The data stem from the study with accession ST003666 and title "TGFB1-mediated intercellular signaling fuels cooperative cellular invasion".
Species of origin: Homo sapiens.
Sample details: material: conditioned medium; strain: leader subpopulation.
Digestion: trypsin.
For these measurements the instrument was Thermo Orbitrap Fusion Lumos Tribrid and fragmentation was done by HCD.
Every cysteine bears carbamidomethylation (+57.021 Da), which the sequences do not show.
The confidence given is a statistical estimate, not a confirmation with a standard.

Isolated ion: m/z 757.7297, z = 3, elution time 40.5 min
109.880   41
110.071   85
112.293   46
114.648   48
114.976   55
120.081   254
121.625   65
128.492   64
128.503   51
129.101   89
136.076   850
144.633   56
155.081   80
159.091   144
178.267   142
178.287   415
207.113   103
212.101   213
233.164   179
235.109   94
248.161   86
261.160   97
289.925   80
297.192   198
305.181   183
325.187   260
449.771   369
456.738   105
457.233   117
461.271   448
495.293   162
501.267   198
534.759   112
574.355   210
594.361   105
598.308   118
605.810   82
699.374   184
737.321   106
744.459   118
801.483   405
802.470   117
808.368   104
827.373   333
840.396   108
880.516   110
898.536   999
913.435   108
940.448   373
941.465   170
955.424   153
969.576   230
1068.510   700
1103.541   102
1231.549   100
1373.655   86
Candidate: LFAEHNDLQYAAPGGLIGVGTK - 99%
Modified residues: none
Mass error: -1.0 ppm
Share of listed intensity explained: 68%
Bond coverage: 12 of 21
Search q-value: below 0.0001
Peptide ends: one end was not made by the enzyme
Order not fixed by the main ion series: L1-F2, A3-D7, Y10-A11, G15-L16, G18-V19, T21-K22
What each peak is: 248.161 [y2] | 305.181 [y3] | 461.271 [y5] | 574.355 [y6] | 744.459 [y8] | 801.483 [y9] | 898.536 [y10] | 449.771 [y10²⁺] | 969.576 [y11] | 261.160 [b2] | 827.373 [b7] | 940.448 [b8] | 1068.510 [b9] | 534.759 [b9²⁺] | 1373.655 [b12] | 129.101 [y1-H2O] | 880.516 [y10-H2O] | 233.164 [a2] | 155.081 [int. PG] | 207.113 [int. YA-CO] | 212.101 [int. PGG] | 235.109 [int. YA] | 325.187 [int. PGGL] | 495.293 [int. PGGLIG] | 110.071 [imm. H] | 120.081 [imm. F] | 136.076 [imm. Y]